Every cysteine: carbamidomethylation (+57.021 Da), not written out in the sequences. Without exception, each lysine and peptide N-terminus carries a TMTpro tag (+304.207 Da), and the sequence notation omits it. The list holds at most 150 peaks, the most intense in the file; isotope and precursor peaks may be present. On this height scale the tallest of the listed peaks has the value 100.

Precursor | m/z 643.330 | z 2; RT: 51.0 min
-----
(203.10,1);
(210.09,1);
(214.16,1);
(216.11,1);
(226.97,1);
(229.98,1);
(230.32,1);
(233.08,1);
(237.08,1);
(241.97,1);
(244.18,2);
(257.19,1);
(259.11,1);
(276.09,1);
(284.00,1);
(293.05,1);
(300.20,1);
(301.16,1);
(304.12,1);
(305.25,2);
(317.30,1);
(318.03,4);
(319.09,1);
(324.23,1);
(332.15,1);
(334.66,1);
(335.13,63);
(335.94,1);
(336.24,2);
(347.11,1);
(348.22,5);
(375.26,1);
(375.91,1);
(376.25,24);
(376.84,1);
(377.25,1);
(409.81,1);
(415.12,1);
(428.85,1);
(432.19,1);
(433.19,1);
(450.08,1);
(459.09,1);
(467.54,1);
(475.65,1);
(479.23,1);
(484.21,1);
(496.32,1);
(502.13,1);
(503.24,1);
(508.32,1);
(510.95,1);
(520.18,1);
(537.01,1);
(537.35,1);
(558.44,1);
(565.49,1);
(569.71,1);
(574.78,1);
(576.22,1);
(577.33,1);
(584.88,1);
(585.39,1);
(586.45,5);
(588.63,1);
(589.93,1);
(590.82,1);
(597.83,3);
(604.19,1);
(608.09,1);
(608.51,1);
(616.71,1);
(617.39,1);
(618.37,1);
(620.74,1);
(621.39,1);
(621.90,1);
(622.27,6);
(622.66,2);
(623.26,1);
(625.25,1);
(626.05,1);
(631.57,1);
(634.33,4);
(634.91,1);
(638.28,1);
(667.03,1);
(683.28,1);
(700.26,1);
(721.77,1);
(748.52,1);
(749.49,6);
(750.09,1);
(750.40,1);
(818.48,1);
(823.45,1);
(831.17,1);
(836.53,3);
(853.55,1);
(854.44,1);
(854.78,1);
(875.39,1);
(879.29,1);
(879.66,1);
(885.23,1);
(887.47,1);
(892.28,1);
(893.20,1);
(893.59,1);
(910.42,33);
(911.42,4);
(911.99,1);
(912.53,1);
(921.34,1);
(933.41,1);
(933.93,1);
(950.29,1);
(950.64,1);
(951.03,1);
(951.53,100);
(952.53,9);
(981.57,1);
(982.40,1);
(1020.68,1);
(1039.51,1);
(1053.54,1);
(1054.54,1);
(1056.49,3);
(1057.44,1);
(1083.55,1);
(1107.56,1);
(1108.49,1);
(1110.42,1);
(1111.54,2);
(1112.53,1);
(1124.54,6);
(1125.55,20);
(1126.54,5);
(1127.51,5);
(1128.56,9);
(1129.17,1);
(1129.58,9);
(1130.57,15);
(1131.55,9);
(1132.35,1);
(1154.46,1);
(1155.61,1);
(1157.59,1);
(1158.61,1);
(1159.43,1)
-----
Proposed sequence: APLYSDCR
Estimated confidence: almost certain
Chemical formula: C49[13C]7H89N13[15N]2O17S
Monoisotopic mass: 1284.6457 Da
Intensity explained: 63%
Cleavages seen: 6 of 7
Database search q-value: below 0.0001
Protein match: Lipoprotein (KY5_0159c, A0A291Q0Z9)
Residues: 397-404
Species: Streptomyces formicae
Annotated peaks: y(2)-NH3+ (318.03); y(2)+ (335.13); a(1)+ (348.22); b(1)+ (376.25); b(3)+ (586.45); p-H2O++ (634.33); b(4)+ (749.49); b(5)+ (836.53); y(7)+ (910.42); y(7)+ 13C (911.42); b(6)+ (951.53); b(6)+ 13C (952.53); b(7)+ (1111.54); b(7)+ 13C (1112.53)

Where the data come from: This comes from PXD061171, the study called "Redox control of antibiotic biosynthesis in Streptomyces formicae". Species: Streptomyces formicae. Conditions of this sample: material: whole-cell biomass; medium: SFM agar; time: 5 days growth. The proteins were cleaved with trypsin. The measurements used Orbitrap Eclipse as the mass spectrometer and CID for fragmentation. Fragment m/z values are accurate only to about 0.5.